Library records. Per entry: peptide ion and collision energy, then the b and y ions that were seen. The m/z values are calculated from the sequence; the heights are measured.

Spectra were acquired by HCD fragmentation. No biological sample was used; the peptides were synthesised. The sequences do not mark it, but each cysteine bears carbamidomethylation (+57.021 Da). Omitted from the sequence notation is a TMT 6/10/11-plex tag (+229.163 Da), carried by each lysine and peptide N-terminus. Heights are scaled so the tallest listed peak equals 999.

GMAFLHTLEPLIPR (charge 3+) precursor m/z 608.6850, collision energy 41
175.1190 90 y1
272.1717 230 y2
287.1917 40 b1
298.2000 20 y5^2
385.2558 50 y3
418.2321 160 b2
443.7440 130 b6^2
489.2693 569 b3
494.2678 120 b7^2
498.3398 40 y4
550.8098 10 b8^2
595.3926 719 y5
615.3311 30 b9^2
636.3377 999 b4
724.4352 130 y6
749.4218 629 b5
837.5193 200 y7
886.4807 20 b6
938.5670 260 y8
1075.6259 50 y9

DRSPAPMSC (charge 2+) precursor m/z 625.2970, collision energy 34
179.0485 999 y1
266.0805 789 y2
345.1971 440 b1
378.7137 360 b5^2
397.1210 60 y3
427.2401 390 b6^2
492.7603 410 b7^2
494.1738 529 y4
501.2982 100 b2
536.2764 360 b8^2
588.3303 90 b3
662.2637 80 y6
756.4202 310 b5
905.3968 110 y8
984.5134 120 b7

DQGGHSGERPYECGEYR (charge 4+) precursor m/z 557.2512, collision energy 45
175.1190 639 y1
338.1823 779 y2
345.1971 619 b1
362.6824 100 b5^2
406.1984 60 b6^2
434.7092 40 b7^2
467.2249 30 y3
473.2557 390 b2
499.2305 30 b8^2
524.2463 150 y4
530.2772 659 b3
587.2986 999 b4
615.2720 40 y9^2
684.2770 260 y5
708.3041 90 y11^2
751.8201 260 y12^2
771.8604 30 b12^2
813.3196 150 y6
877.3710 30 y15^2
976.3829 150 y7
1073.4357 509 y8

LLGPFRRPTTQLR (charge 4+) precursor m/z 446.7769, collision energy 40
175.1190 500 y1
288.2030 120 y2
343.2543 999 b1
357.2326 30 b7^3
358.2085 10 y6^2
416.2616 130 y3
423.2661 20 b9^3
424.5826 20 y10^3
436.2591 90 y7^2
443.5897 20 y11^3
456.3383 270 b2
456.9486 30 b10^3
481.2844 70 y12^3
499.6348 50 b11^3
513.3598 579 b3
517.3093 160 y4
535.3452 10 b7^2
537.3295 30 b12^3
587.8438 20 y9^2
618.3569 90 y5
636.3702 10 y10^2
664.8809 30 y11^2
684.9193 20 b10^2
715.4097 310 y6
721.4230 30 y12^2
757.4810 30 b5
871.5108 10 y7

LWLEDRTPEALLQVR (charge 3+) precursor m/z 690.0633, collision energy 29
175.1190 160 y1
343.2543 120 b1
463.2769 90 y8^2
515.3300 10 y4
521.7978 250 b6^2
529.3336 40 b2
572.3217 150 b7^2
591.8513 559 y10^2
628.4141 20 y5
642.4177 40 b3
649.3647 999 y11^2
685.3693 240 b9^2
699.4512 110 y6
713.8860 40 y12^2
720.8879 90 b10^2
770.4281 80 y13^2
771.4603 360 b4
777.4299 150 b11^2
828.4938 20 y7
833.9719 120 b12^2
863.4678 290 y14^2
886.4872 190 b5
898.0012 230 b13^2
925.5466 210 y8
947.5354 180 b14^2
1026.5942 90 y9